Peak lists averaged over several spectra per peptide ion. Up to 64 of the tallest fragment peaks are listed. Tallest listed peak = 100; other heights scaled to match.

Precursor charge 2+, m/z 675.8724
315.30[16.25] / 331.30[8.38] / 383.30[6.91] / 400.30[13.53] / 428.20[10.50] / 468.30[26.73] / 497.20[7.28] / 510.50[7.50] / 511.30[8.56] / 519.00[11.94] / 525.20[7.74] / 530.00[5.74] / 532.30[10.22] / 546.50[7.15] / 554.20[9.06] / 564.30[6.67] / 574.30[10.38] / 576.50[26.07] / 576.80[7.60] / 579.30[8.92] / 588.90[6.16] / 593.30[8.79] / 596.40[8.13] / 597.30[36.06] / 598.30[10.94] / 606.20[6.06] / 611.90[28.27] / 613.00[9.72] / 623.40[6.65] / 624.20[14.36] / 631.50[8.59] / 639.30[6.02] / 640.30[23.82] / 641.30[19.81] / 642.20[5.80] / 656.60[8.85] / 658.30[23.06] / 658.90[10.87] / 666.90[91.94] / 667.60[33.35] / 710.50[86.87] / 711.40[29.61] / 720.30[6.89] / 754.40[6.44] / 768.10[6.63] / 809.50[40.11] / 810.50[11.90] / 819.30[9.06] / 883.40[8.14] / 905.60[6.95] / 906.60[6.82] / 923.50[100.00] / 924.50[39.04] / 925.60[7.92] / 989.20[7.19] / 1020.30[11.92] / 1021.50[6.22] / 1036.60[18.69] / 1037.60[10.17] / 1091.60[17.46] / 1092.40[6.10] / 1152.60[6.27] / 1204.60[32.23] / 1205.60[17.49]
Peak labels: 331.30 [y3+], 468.30 [y4+], 597.30 [y5+], 710.50 [y6+], 809.50 [y7+], 923.50 [y8+], 1036.60 [y9+], 519.00 [y9++], 576.50 [y10++], 611.90 [y11++], 640.30 [y12++], 428.20 [b5+], 754.40 [b8+], 883.40 [b9+], 1091.60 [b11+], 1204.60 [b12+], 579.30 [y5-H2O+], 905.60 [y8-H2O+], 631.50 [y12-H2O++], 525.20 [b6-NH3+], 623.40 [b7-H2O+], 624.20 [b7-NH3+], 400.30 [a5+], 666.90 [prec-H2O++], 598.30 [y5+ isotope], 711.40 [y6+ isotope], 810.50 [y7+ isotope], 924.50 [y8+ isotope], 1037.60 [y9+ isotope], 1092.40 [b11+ isotope]
Interpretation: AGADINVLEHALK (99%)
Modified residues: none; Chemical formula: C59H99N17O19; Calculated monoisotopic mass: 1349.7303 Da; Matched intensity: 69%; Protein match: tRNA-dihydrouridine(20/20a) synthase (dusA, P32695); Residues: 327-339; Species: Escherichia coli; Residues the ladder does not order: none

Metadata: Source species: Escherichia coli. Precursors were fragmented using CID. Fragment masses are of low resolution, good to about 0.5 m/z.